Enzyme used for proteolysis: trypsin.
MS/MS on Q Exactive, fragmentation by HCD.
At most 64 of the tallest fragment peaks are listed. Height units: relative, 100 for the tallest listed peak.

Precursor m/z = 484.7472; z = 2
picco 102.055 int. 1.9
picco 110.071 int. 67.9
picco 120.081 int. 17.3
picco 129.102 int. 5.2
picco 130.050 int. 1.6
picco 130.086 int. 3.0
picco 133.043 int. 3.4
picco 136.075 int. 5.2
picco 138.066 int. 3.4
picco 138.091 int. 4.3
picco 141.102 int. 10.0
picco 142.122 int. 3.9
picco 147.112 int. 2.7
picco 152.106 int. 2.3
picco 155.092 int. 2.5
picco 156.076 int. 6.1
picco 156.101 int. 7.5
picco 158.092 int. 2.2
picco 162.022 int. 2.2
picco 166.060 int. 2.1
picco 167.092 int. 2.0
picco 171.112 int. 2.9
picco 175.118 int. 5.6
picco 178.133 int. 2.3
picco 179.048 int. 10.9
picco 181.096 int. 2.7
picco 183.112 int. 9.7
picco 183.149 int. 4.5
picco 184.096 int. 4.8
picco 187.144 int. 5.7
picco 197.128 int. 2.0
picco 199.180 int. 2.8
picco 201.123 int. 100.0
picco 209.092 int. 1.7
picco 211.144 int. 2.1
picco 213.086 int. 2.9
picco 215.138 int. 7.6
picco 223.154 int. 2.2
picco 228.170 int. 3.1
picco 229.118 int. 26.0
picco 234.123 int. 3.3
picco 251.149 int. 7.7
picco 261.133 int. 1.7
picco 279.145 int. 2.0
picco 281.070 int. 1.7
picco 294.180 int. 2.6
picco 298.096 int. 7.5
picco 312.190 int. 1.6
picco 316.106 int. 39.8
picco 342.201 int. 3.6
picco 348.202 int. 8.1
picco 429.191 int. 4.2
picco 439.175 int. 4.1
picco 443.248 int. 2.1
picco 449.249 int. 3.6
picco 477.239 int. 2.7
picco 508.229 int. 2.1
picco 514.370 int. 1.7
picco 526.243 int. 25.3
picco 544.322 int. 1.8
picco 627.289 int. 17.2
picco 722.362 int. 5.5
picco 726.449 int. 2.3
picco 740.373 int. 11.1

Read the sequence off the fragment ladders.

The precursor, m/z 484.7472 with charge state 2+, has neutral mass 967.480 Da.

Series: y; read from: C-terminus; start: water plus a proton (19.018):
y1 179.048: +160.030 = C(+57.02)
y2 316.106: +137.058 = H
y3 429.191: +113.085 = L/I
y4 526.243: +97.052 = P
y5 627.289: +101.046 = T
y6 740.373: +113.084 = L/I
From the end of the y ladder to the whole peptide (MH+): 228.11 = a gap, perhaps D + L/I, or E + V

b series, read from the N-terminus, beginning at a proton (1.007):
b2 229.118: +228.111 = a gap, perhaps D + L/I, or E + V, or M + P
b3 342.201: +113.083 = L/I
b4 443.248: +101.047 = T

The steps fix [228.111]LTPLHC[+57.0215], where a mass stands for residues that they leave open. Mass does not tell L from I, so L stands for either.

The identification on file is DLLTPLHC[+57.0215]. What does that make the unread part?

- DL: calculated 228.111, observed 228.111
Total: 967.480 Da calculated, 967.480 Da from the precursor.

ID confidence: 0.99
What each peak is: 179.048 is y1; 316.106 is y2; 429.191 is y3; 526.243 is y4; 627.289 is y5; 740.373 is y6; 229.118 is b2; 342.201 is b3; 443.248 is b4; 298.096 is y2-18; 508.229 is y4-18; 722.362 is y6-18; 201.123 is a2; 183.149 is internal-PL-28; 187.144 is internal-LT-28; 197.128 is internal-LT-18; 211.144 is internal-PL; 215.138 is internal-LT; 223.154 is internal-LH-28; 251.149 is internal-LH; 294.180 is internal-LTP-18; 312.190 is internal-LTP; 348.202 is internal-PLH; 449.249 is internal-TPLH; 110.071 is imm. H; 133.043 is imm. C(cam)